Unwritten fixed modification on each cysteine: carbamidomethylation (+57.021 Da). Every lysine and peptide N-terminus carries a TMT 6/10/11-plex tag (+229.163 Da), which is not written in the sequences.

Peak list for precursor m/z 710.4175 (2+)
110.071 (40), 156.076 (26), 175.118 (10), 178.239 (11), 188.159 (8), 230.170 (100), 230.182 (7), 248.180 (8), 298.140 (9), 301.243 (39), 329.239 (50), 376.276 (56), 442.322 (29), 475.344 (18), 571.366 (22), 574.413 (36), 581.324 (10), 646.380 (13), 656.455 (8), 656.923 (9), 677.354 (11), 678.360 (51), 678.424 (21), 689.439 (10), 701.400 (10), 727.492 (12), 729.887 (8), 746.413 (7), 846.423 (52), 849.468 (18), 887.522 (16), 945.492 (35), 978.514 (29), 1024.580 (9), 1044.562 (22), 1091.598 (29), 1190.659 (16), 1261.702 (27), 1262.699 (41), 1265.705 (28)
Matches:
  VIECDVVK (near certain, 99%)
Formula: C57[13C]8H112N12[15N]2O18S
Theoretical neutral mass: 1418.8209 Da
Share of listed intensity explained: 57%
Cleavages seen: 7 of 7
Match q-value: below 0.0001
From protein: RRM domain-containing protein (RBM14, A0ABI8ARP5)
Location: 105-112
Protein's organism: Felis catus
Observed mass: 1418.820 Da
Peak assignments:
mz,ion
230.17,whole tag
376.28,y1
846.42,b5
329.24,b1
301.24,a1
574.41,y3
945.49,b6
978.51,y6
1091.60,y7
442.32,b2
571.37,b3
1044.56,b7
849.47,y5
475.34,y2
689.44,y4

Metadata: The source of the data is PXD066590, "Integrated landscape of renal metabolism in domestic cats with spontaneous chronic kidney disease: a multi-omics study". Origin (species): Felis catus. The sample: material: kidney cortex. The digesting enzyme was trypsin. Run on Orbitrap Fusion Lumos.